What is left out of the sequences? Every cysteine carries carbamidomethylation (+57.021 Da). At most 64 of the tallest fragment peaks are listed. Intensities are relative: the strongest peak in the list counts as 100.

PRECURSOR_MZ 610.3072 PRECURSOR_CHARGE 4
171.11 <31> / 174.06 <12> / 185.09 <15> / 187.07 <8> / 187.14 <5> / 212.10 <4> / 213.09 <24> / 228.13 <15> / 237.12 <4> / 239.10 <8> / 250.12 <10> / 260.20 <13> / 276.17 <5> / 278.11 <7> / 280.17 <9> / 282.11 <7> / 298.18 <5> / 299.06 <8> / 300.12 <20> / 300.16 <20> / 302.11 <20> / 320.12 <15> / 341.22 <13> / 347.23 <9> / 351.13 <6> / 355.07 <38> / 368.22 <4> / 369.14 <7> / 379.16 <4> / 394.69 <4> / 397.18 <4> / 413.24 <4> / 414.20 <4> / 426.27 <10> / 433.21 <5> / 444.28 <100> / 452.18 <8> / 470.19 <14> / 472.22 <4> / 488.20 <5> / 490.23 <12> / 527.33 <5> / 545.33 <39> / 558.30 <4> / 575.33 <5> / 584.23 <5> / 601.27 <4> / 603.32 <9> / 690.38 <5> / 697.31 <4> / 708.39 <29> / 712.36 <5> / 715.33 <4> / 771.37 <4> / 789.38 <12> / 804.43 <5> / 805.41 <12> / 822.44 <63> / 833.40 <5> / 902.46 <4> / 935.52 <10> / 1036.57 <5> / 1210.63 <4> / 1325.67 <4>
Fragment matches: 171.11 b2, 185.09 internal-PS, 187.07 internal-GE, 212.10 internal-NP, 213.09 internal-PD, 228.13 internal-IN, 250.12 internal-NY-CO, 260.20 y2, 278.11 internal-NY, 280.17 internal-PSL-H2O, 282.11 internal-PDS-H2O, 298.18 internal-PSL, 300.12 internal-PDS, 300.16 b3, 302.11 internal-EW(+3.99)-H2O, 320.12 internal-EW(+3.99), 347.23 y3, 379.16 internal-NYT, 413.24 internal-IGEI, 414.20 internal-GEIN, 426.27 y4-H2O, 433.21 internal-LEW(+3.99), 444.28 y4, 472.22 b4-H2O, 488.20 internal-PDSST, 490.23 b4, 545.33 y5, 603.32 b5, 690.38 y6-H2O, 708.39 y6, 771.37 b7-H2O, 789.38 b7, 804.43 y7-H2O, 805.41 y7-NH3, 822.44 y7, 902.46 b8, 935.52 y8, 1036.57 y9, 1210.63 y11, 1325.67 y12
Potential peptides:
* GLEW(+3.99)IGEINPDSSTINYTPSLK - 0.90
Modifications: oxidation to kynurenine on W4 | Formula: C108H168N26O38 | Theoretical neutral mass: 2437.2013 Da | Mass error: -0.7 ppm | Explained intensity: 76% | Cleavages seen: 16 of 21 | Neutral mass: 2437.200 Da | Residues the ladder does not order: G1-L2, G6-E7, N9-P10, L21-K22

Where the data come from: Digestion was done with trypsin. Note that the data were acquired on Q Exactive HF with HCD fragmentation.